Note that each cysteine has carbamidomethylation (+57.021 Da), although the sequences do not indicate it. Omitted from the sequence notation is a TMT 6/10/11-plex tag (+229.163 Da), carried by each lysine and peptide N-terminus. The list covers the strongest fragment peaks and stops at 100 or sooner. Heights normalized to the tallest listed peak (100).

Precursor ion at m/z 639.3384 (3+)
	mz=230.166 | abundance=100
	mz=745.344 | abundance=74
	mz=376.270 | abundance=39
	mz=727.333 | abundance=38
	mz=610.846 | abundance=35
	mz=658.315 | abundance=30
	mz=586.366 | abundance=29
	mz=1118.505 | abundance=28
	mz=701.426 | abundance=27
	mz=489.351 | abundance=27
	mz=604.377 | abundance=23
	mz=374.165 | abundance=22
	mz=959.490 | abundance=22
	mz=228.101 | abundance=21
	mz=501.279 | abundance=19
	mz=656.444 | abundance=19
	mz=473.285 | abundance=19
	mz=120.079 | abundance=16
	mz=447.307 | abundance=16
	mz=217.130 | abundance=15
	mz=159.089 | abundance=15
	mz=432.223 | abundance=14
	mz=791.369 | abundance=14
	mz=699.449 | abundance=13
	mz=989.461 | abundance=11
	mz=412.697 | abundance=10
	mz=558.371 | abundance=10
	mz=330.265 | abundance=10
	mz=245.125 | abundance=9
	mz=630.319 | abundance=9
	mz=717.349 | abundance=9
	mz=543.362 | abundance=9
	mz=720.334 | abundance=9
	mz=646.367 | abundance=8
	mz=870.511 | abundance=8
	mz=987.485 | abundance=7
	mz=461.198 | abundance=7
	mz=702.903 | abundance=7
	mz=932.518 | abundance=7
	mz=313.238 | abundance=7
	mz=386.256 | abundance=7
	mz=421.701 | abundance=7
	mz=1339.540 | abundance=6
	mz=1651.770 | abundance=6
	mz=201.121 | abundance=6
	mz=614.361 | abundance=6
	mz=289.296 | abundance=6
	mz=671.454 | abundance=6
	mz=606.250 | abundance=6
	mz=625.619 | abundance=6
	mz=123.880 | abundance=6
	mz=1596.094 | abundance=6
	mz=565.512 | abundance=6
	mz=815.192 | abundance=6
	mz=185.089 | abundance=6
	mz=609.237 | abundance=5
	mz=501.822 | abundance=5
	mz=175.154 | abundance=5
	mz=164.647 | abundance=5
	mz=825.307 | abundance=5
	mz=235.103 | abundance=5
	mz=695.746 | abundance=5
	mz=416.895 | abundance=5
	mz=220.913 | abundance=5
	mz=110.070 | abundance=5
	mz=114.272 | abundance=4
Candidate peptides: {"DSPESPFEVIID[Dehydrated]K": 0.90}
Modifications: dehydration on D12
Elemental formula: C82[13C]8H140N16[15N]2O27
Monoisotopic mass: 1915.0344 Da
Intensity explained: 50%
Bond coverage: 9 of 12
Protein: Reticulon-3 (Rtn3, Q9ES97)
Precursor neutral mass: 1914.993 Da
Residues whose order the peaks leave open: D1-S2, P3-E4, P6-F7
Marked peaks: 230.17 is whole tag, 745.34 is b5, 376.27 is y1, 727.33 is b5-18, 658.32 is b4, 586.37 is y3, 1118.51 is b8, 374.17 is internal-PFE, 501.28 is a3, 473.29 is y2, 120.08 is immonium F, 432.22 is b2, 699.45 is y4, 989.46 is b7, 630.32 is a4, 717.35 is a5, 461.20 is internal-ESPF

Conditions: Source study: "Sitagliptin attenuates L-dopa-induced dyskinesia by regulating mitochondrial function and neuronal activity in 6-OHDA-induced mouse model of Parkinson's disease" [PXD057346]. The origin of the sample is Mus musculus. Recorded for this sample: run type: fraction series; material: striatum; mixed conditions: vehicle + L-dopa and sitagliptin + L-dopa; fraction: fraction 11. Peptides were produced with trypsin as the protease. The instrument was Orbitrap Exploris 240, and the fragmentation method was HCD.